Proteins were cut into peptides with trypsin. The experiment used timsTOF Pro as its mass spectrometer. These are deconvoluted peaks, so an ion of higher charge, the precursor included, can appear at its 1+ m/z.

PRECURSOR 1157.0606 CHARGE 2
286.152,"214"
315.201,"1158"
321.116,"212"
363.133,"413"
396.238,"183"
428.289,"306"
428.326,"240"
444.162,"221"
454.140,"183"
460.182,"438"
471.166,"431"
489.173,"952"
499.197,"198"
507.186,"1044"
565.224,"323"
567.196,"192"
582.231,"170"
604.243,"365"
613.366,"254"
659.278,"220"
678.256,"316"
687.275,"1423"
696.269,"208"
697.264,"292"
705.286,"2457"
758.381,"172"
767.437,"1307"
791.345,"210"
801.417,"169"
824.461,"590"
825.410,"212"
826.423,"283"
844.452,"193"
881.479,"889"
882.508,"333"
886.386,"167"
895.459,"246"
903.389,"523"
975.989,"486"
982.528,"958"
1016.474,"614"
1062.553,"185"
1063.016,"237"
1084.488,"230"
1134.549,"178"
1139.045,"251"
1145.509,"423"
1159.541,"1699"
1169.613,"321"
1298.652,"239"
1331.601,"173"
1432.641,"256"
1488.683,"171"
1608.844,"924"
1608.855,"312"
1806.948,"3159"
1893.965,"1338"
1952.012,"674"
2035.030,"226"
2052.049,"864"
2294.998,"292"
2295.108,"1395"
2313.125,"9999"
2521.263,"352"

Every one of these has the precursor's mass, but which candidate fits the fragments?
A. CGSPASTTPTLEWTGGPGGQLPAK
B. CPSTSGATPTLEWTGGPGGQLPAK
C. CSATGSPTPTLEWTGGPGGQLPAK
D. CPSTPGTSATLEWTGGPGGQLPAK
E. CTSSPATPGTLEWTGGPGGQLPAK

Candidate C. In terms of matched b and y ions, the counts are 15 for A, 15 for B, 21 for C, 12 for D and 12 for E.

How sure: almost certain
Peak labels: y3 (315.201), b4 (363.133), y4 (428.289), b6-H2O (489.173), b6 (507.186), b7 (604.243), y6 (613.366), b8-H2O (687.275), b8 (705.286), y8 (767.437), y9 (824.461), y10 (881.479), y18-NH3++ (895.459), b10 (903.389), y20++ (975.989), y11 (982.528), b11 (1016.474), b12 (1145.509), b13 (1331.601), b14 (1432.641), y16 (1608.844), y18 (1806.948), y19 (1893.965), y21-NH3 (2035.030), y21 (2052.049), p (2313.125)